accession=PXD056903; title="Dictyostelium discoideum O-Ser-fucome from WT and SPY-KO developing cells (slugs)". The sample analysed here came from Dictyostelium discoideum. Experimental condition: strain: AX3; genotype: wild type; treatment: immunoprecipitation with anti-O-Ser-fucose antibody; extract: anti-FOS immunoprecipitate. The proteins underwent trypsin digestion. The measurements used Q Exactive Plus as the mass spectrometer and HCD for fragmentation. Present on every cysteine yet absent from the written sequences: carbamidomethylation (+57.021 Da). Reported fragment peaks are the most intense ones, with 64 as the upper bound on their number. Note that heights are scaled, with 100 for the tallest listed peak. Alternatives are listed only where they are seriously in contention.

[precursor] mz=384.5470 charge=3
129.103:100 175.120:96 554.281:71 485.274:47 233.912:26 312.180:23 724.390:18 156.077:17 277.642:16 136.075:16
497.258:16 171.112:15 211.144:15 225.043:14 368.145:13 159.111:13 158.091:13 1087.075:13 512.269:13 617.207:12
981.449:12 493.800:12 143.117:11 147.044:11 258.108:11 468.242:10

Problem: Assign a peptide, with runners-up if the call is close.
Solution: KVAEGLGNAHR
Reliability: 99%

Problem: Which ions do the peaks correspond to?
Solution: 143.117: int. VA-CO; 158.091: y1-NH3; 171.112: int. VA; 175.120: y1; 211.144: b2-NH3; 258.108: int. AEG; 277.642: y5^2; 312.180: y2; 468.242: b5-NH3; 485.274: b5; 497.258: y4; 512.269: y10^2; 554.281: y5; 724.390: y7